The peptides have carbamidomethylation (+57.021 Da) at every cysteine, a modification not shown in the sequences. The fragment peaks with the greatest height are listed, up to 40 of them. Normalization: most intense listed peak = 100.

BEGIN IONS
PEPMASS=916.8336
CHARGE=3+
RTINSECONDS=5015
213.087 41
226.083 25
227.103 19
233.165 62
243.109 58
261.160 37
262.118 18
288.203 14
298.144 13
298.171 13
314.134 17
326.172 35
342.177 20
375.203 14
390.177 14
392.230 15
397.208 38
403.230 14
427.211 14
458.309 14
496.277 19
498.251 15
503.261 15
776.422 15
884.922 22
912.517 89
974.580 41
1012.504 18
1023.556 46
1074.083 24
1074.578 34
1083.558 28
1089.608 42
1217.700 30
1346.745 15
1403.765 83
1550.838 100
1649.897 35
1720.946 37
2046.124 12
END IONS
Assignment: LFNQVTPDVAIFGEKDFQQLAVLR
Probability correct: 0.99
Formula: C127H198N32O36
Backbone bonds with an ion: 13 of 23
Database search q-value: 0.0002
Neutral mass: 2747.479 Da
Labelled peaks:
  288.203 y2+
  458.309 y4+
  974.580 y8+
  1089.608 y9+
  1217.700 y10+
  1346.745 y11+
  1403.765 y12+
  1550.838 y13+
  1023.556 y18++
  1074.083 y19++
  261.160 b2+
  375.203 b3+
  503.261 b4+
  233.165 a2+
  213.087 internal PD
  243.109 internal NQ
  262.118 internal FN
  314.134 internal TPD
  342.177 internal NQV
  390.177 internal FNQ
  496.277 internal PDVAI
  1074.578 y19++ 13C

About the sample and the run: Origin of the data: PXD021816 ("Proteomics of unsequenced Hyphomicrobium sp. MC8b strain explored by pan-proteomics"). Sample source (organism): Hyphomicrobium sp. MC8b. Conditions of this sample: strain: MC8b; material: cells; medium: mineral minimal medium; time: exponential phase; genome: PRJEB40967. Digest: trypsin. Recorded on Q Exactive HF.